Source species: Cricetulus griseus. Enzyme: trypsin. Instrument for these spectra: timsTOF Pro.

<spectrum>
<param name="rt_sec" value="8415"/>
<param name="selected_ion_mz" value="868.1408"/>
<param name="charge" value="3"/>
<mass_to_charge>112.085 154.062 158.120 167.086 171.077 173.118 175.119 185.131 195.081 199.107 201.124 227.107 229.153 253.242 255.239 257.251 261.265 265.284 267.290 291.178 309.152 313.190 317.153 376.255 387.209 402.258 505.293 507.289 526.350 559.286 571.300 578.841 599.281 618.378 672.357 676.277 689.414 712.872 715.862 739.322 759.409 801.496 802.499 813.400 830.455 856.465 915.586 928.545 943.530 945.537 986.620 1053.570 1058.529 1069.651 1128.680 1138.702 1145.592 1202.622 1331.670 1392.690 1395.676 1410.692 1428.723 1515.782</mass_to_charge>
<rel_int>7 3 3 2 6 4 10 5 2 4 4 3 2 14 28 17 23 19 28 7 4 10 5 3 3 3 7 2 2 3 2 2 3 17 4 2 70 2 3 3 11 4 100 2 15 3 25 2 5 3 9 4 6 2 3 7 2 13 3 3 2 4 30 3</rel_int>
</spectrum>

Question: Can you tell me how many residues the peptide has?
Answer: 22 residues long.

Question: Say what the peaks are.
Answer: 175.119 is y1, 201.124 is int(SL), 376.255 is b1, 505.293 is b2, 559.286 is y4, 618.378 is b3, 689.414 is b4, 759.409 is y6, 802.499 is b5, 830.455 is y7, 915.586 is b6, 943.530 is y8, 986.620 is b7, 1069.651 is b8-H2O, 1145.592 is y10, 1202.622 is y11, 1331.670 is y12, 1410.692 is y13-H2O, 1428.723 is y13

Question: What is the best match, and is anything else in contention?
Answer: [TMTpro]-AELALIATSPEGSDLASLQQQR (99%)

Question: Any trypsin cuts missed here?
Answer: No missed sites.